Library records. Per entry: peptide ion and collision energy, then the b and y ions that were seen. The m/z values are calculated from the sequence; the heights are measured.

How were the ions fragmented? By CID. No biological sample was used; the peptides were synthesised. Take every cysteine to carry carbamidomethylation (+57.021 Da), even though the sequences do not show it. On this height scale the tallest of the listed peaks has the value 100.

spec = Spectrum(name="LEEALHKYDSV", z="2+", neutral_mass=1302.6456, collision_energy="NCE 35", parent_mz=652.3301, peaks=[(205.118,5,"y2"),(243.134,25,"b2"),(306.155,1,"y5 2+"),(320.145,2,"y3"),(347.182,1,"b6 2+"),(372.177,14,"b3"),(374.685,1,"y6 2+"),(411.229,2,"b7 2+"),(431.227,2,"y7 2+"),(443.214,20,"b4"),(466.745,6,"y8 2+"),(483.209,5,"y4"),(492.761,6,"b8 2+"),(531.267,54,"y9 2+"),(550.275,100,"b9 2+"),(556.298,14,"b5"),(593.791,41,"b10 2+"),(595.788,14,"y10 2+"),(611.304,46,"y5"),(693.357,34,"b6"),(748.362,87,"y6"),(821.452,24,"b7"),(861.446,28,"y7"),(932.484,24,"y8"),(984.515,15,"b8"),(1061.526,25,"y9"),(1099.542,19,"b9"),(1186.574,1,"b10"),(1190.569,2,"y10")])

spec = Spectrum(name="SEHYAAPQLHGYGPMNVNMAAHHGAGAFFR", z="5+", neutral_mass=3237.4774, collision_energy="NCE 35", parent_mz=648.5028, peaks=[(217.082,1,"b2"),(235.132,1,"y3 2+"),(259.106,1,"b4 2+"),(288.149,1,"y8 3+"),(299.161,1,"y5 2+"),(322.187,1,"y2"),(330.143,1,"b6 2+"),(334.679,1,"y6 2+"),(354.141,3,"b3"),(357.514,1,"y10 3+"),(363.190,1,"y7 2+"),(378.669,1,"b7 2+"),(381.193,1,"y11 3+"),(397.856,1,"b11 3+"),(424.873,2,"y12 3+"),(431.720,3,"y8 2+"),(442.698,2,"b8 2+"),(452.211,1,"b12 3+"),(462.888,9,"y13 3+"),(469.256,2,"y3"),(471.218,1,"b13 3+"),(495.910,10,"y14 3+"),(499.241,2,"b9 2+"),(500.249,7,"y9 2+"),(503.569,4,"b14 3+"),(517.204,4,"b4"),(533.925,5,"y15 3+"),(535.768,9,"y10 2+"),(540.293,1,"y4"),(547.249,1,"b15 3+"),(567.770,2,"b10 2+"),(571.286,22,"y11 2+"),(585.263,9,"b16 3+"),(588.241,3,"b5"),(596.281,3,"b11 2+"),(597.314,6,"y5"),(609.956,2,"y17 3+"),(628.963,5,"y18 3+"),(636.806,18,"y12 2+"),(656.300,1,"b18 3+"),(659.278,5,"b6"),(668.352,2,"y6"),(677.812,4,"b12 2+"),(693.828,100,"y13 2+"),(699.980,6,"b19 3+"),(702.325,5,"y20 3+"),(706.323,54,"b13 2+"),(725.373,5,"y7"),(743.362,18,"y14 2+"),(747.339,1,"b21 3+"),(748.011,4,"y21 3+"),(754.849,3,"b14 2+"),(756.331,5,"b7"),(793.025,3,"b22 3+"),(800.383,11,"y15 2+"),(820.370,35,"b15 2+"),(838.711,2,"b23 3+"),(857.718,1,"b24 3+"),(860.743,4,"y24 3+"),(862.432,4,"y8"),(865.904,1,"y16 2+"),(877.391,86,"b16 2+"),(881.397,1,"b25 3+"),(884.390,4,"b8"),(884.422,4,"y25 3+"),(900.405,1,"b26 3+"),(914.430,1,"y17 2+"),(924.084,1,"b27 3+"),(926.925,13,"b17 2+"),(962.455,1,"y27 3+"),(983.947,8,"b18 2+"),(997.474,2,"b9"),(999.491,1,"y9"),(1008.142,1,"y28 3+"),(1024.473,1,"y19 2+"),(1049.467,1,"b19 2+"),(1051.156,1,"y29 3+"),(1070.528,1,"y10"),(1084.986,1,"b20 2+"),(1120.504,1,"b21 2+"),(1121.513,1,"y21 2+"),(1134.533,1,"b10"),(1141.565,1,"y11"),(1178.055,1,"y22 2+"),(1191.554,1,"b11"),(1242.084,1,"y23 2+"),(1321.592,1,"b25 2+"),(1354.617,1,"b12"),(1411.639,1,"b13")])

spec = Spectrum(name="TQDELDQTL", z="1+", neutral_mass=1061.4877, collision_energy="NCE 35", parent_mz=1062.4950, peaks=[(345.140,4,"b3"),(361.208,1,"y3"),(474.183,7,"b4"),(476.235,1,"y4"),(587.267,18,"b5"),(589.319,7,"y5"),(702.294,56,"b6"),(718.362,5,"y6"),(830.353,49,"b7"),(833.389,11,"y7"),(931.400,100,"b8"),(961.447,1,"y8")])

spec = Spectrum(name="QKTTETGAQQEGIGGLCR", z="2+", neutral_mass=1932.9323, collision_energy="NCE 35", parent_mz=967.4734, peaks=[(335.150,8,"y2"),(358.208,2,"b3"),(448.234,6,"y3"),(459.256,2,"b4"),(473.235,2,"b9 2+"),(495.245,1,"y9 2+"),(505.255,17,"y4"),(537.265,1,"b10 2+"),(559.275,1,"y10 2+"),(562.277,100,"y5"),(588.299,4,"b5"),(623.304,1,"y12 2+"),(675.361,12,"y6"),(686.839,1,"b13 2+"),(689.346,6,"b6"),(715.350,4,"b14 2+"),(732.382,100,"y7"),(738.349,4,"y14 2+"),(743.860,1,"b15 2+"),(746.368,4,"b7"),(788.873,5,"y15 2+"),(800.402,11,"b16 2+"),(817.405,6,"b8"),(839.397,11,"y16 2+"),(861.425,46,"y8"),(880.418,3,"b17 2+"),(903.444,35,"y17 2+"),(945.464,16,"b9"),(989.483,47,"y9"),(1073.522,7,"b10"),(1117.542,39,"y10"),(1188.579,26,"y11"),(1202.565,18,"b11"),(1245.600,79,"y12"),(1259.586,3,"b12"),(1346.648,90,"y13"),(1372.670,20,"b13"),(1429.692,4,"b14"),(1475.691,20,"y14"),(1576.738,17,"y15"),(1599.797,4,"b16"),(1677.786,29,"y16"),(1759.828,6,"b17")])

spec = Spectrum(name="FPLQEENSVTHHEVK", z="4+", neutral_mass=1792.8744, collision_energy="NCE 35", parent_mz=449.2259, peaks=[(147.113,1,"y1"),(171.432,1,"y4 3+"),(188.116,1,"y3 2+"),(217.119,2,"y5 3+"),(245.128,4,"b2"),(246.181,6,"y2"),(250.801,1,"y6 3+"),(256.645,2,"y4 2+"),(283.824,1,"y7 3+"),(312.835,5,"y8 3+"),(325.174,2,"y5 2+"),(350.849,13,"y9 3+"),(358.213,14,"b3"),(375.698,27,"y6 2+"),(393.863,3,"y10 3+"),(425.233,47,"y7 2+"),(468.749,30,"y8 2+"),(486.271,19,"b4"),(512.283,5,"y4"),(516.907,44,"b13 3+"),(517.258,44,"y13 3+"),(525.770,100,"y9 2+"),(549.930,16,"b14 3+"),(590.291,11,"y10 2+"),(615.314,26,"b5"),(649.342,1,"y5"),(710.336,1,"b12 2+"),(744.356,9,"b6"),(750.389,2,"y6"),(824.392,1,"b14 2+"),(849.458,1,"y7"),(858.399,3,"b7"),(936.490,1,"y8"),(945.431,2,"b8"),(1145.547,1,"b10")])

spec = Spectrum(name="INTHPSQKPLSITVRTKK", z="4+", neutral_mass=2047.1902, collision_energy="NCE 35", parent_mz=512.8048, peaks=[(147.113,1,"y1"),(178.124,1,"y4 3+"),(188.631,1,"y3 2+"),(211.147,5,"y5 3+"),(228.134,9,"b2"),(244.829,1,"y6 3+"),(275.208,1,"y2"),(282.150,1,"b5 2+"),(311.534,2,"y8 3+"),(316.216,1,"y5 2+"),(325.666,1,"b6 2+"),(329.182,2,"b3"),(335.182,1,"b9 3+"),(349.229,1,"y9 3+"),(366.740,2,"y6 2+"),(376.255,2,"y3"),(381.580,18,"y10 3+"),(423.282,2,"y7 2+"),(424.278,4,"y11 3+"),(439.582,1,"b12 3+"),(453.743,10,"b8 2+"),(466.241,13,"b4"),(473.265,6,"b13 3+"),(502.270,8,"b9 2+"),(506.288,5,"b14 3+"),(523.340,5,"y9 2+"),(528.326,48,"y14 3+"),(558.321,2,"b15 3+"),(563.294,24,"b5"),(571.866,37,"y10 2+"),(574.012,33,"y15 3+"),(592.004,3,"b16 3+"),(602.328,38,"b11 2+"),(607.695,96,"y16 3+"),(631.425,7,"y5"),(634.702,56,"b17 3+"),(635.914,19,"y11 2+"),(645.709,100,"y17 3+"),(650.326,9,"b6"),(658.870,2,"b12 2+"),(699.943,2,"y12 2+"),(709.394,1,"b13 2+"),(732.473,2,"y6"),(743.459,5,"y13 2+"),(778.384,8,"b7"),(791.986,42,"y14 2+"),(836.978,1,"b15 2+"),(845.557,1,"y7"),(860.515,1,"y15 2+"),(887.502,1,"b16 2+"),(906.479,5,"b8"),(911.039,1,"y16 2+"),(932.589,1,"y8"),(1003.532,1,"b9"),(1045.673,1,"y9"),(1116.616,1,"b10"),(1142.726,1,"y10")])

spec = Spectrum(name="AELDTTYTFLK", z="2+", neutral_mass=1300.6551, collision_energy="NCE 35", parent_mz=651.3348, peaks=[(201.087,19,"b2"),(260.197,4,"y2"),(314.171,12,"b3"),(407.265,11,"y3"),(429.198,12,"b4"),(437.239,1,"y7 2+"),(494.753,1,"y8 2+"),(508.313,19,"y4"),(530.246,13,"b5"),(551.295,29,"y9 2+"),(615.816,4,"y10 2+"),(631.293,11,"b6"),(671.376,29,"y5"),(772.424,33,"y6"),(794.357,8,"b7"),(873.472,43,"y7"),(895.404,7,"b8"),(988.499,69,"y8"),(1042.473,4,"b9"),(1101.583,100,"y9"),(1155.557,9,"b10"),(1230.625,1,"y10")])

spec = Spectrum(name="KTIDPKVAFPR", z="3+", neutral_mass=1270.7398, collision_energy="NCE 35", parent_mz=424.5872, peaks=[(175.119,1,"y1"),(210.124,1,"y3 2+"),(230.150,1,"b2"),(272.172,1,"y2"),(278.160,1,"b5 2+"),(295.176,1,"y5 2+"),(342.208,1,"b6 2+"),(343.234,1,"b3"),(359.224,1,"y6 2+"),(391.742,1,"b7 2+"),(407.750,100,"y7 2+"),(419.240,1,"y3"),(427.261,1,"b8 2+"),(458.261,35,"b4"),(465.264,1,"y8 2+"),(490.277,2,"y4"),(500.795,1,"b9 2+"),(521.806,1,"y9 2+"),(549.321,1,"b10 2+"),(555.314,1,"b5"),(572.330,4,"y10 2+"),(589.346,4,"y5"),(683.409,1,"b6"),(717.441,1,"y6"),(782.477,1,"b7"),(814.493,1,"y7"),(853.514,1,"b8"),(929.520,1,"y8"),(1000.583,1,"b9")])

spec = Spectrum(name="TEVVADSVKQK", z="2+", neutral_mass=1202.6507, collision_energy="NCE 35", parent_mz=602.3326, peaks=[(231.098,55,"b2"),(275.171,7,"y2"),(295.187,1,"y5 2+"),(330.166,44,"b3"),(388.219,5,"y7 2+"),(403.266,9,"y3"),(429.234,11,"b4"),(437.753,11,"y8 2+"),(465.251,1,"b9 2+"),(487.287,94,"y9 2+"),(500.271,5,"b5"),(502.335,6,"y4"),(529.280,1,"b10 2+"),(551.809,8,"y10 2+"),(589.367,35,"y5"),(615.298,5,"b6"),(702.330,4,"b7"),(704.394,44,"y6"),(775.431,100,"y7"),(801.399,5,"b8"),(874.499,82,"y8"),(929.494,2,"b9"),(973.568,38,"y9"),(1057.552,11,"b10"),(1102.610,1,"y10")])

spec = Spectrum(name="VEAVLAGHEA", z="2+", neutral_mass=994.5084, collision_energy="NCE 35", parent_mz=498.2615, peaks=[(219.098,1,"y2"),(229.118,46,"b2"),(299.153,1,"y6 2+"),(300.155,35,"b3"),(348.687,1,"y7 2+"),(356.156,8,"y3"),(384.206,3,"y8 2+"),(389.216,1,"b8 2+"),(399.224,47,"b4"),(413.178,81,"y4"),(448.727,1,"y9 2+"),(453.738,28,"b9 2+"),(484.215,88,"y5"),(512.308,28,"b5"),(583.345,46,"b6"),(597.299,100,"y6"),(640.366,4,"b7"),(696.367,26,"y7"),(767.405,90,"y8"),(777.425,7,"b8"),(896.447,3,"y9"),(906.468,1,"b9")])

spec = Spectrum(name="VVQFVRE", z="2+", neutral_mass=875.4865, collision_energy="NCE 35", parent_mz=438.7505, peaks=[(148.060,4,"y1"),(199.144,38,"b2"),(304.162,15,"y2"),(327.203,30,"b3"),(339.682,54,"y5 2+"),(365.224,17,"b6 2+"),(389.216,6,"y6 2+"),(403.230,12,"y3"),(474.271,6,"b4"),(550.298,57,"y4"),(573.340,6,"b5"),(678.357,100,"y5"),(729.441,13,"b6"),(777.425,3,"y6")])

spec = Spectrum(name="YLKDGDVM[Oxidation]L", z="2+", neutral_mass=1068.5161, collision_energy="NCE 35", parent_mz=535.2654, peaks=[(277.155,28,"b2"),(279.137,24,"y2"),(378.206,7,"y3"),(396.200,2,"b7 2+"),(397.192,1,"y7 2+"),(405.250,12,"b3"),(453.734,1,"y8 2+"),(469.718,100,"b8 2+"),(493.233,3,"y4"),(520.277,12,"b4"),(550.254,2,"y5"),(577.298,2,"b5"),(665.281,15,"y6"),(692.325,10,"b6"),(791.393,39,"b7"),(793.376,97,"y7"),(906.460,3,"y8"),(938.429,19,"b8")])

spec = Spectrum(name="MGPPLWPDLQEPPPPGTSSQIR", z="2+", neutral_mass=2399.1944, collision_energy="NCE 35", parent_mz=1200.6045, peaks=[(383.175,1,"b4"),(416.262,1,"y3"),(496.259,2,"b5"),(503.294,1,"y4"),(568.807,1,"y11 2+"),(590.326,2,"y5"),(633.328,1,"y12 2+"),(682.338,23,"b6"),(691.373,1,"y6"),(697.357,1,"y13 2+"),(748.395,1,"y7"),(779.391,1,"b7"),(811.413,1,"y15 2+"),(845.448,6,"y8"),(859.939,2,"y16 2+"),(894.418,3,"b8"),(942.500,6,"y9"),(952.979,9,"y17 2+"),(1007.502,5,"b9"),(1009.521,1,"y18 2+"),(1039.553,11,"y10"),(1058.047,1,"y19 2+"),(1106.573,67,"y20 2+"),(1135.084,1,"y21 2+"),(1135.560,10,"b10"),(1136.606,100,"y11"),(1264.603,39,"b11"),(1265.648,35,"y12"),(1361.656,3,"b12"),(1393.707,6,"y13"),(1458.709,3,"b13"),(1506.791,8,"y14"),(1555.761,2,"b14"),(1621.818,1,"y15"),(1652.814,1,"b15"),(1709.836,1,"b16"),(1718.871,47,"y16"),(1810.883,1,"b17"),(1897.915,1,"b18"),(1904.950,4,"y17"),(1984.947,1,"b19")])

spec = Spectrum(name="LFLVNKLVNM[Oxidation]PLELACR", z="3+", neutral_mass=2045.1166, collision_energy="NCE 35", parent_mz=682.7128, peaks=[(260.139,2,"y4 2+"),(261.160,13,"b2"),(335.150,2,"y2"),(358.229,1,"b6 2+"),(374.244,9,"b3"),(381.202,2,"y6 2+"),(406.187,12,"y3"),(429.729,18,"y7 2+"),(464.305,4,"b8 2+"),(473.312,8,"b4"),(503.246,13,"y8 2+"),(519.271,14,"y4"),(521.326,5,"b9 2+"),(560.268,23,"y9 2+"),(587.355,9,"b5"),(594.844,36,"b10 2+"),(609.802,13,"y10 2+"),(643.370,13,"b11 2+"),(648.313,27,"y5"),(666.344,20,"y11 2+"),(699.913,8,"b12 2+"),(715.450,6,"b6"),(730.392,17,"y12 2+"),(761.397,12,"y6"),(764.434,19,"b13 2+"),(787.413,48,"y13 2+"),(820.976,9,"b14 2+"),(828.534,16,"b7"),(836.947,49,"y14 2+"),(856.494,8,"b15 2+"),(858.450,50,"y7"),(893.489,100,"y15 2+"),(927.603,15,"b8"),(936.510,5,"b16 2+"),(1005.486,4,"y8"),(1041.646,4,"b9"),(1119.529,3,"y9"),(1188.681,7,"b10"),(1218.597,3,"y10"),(1285.734,1,"b11"),(1331.681,1,"y11")])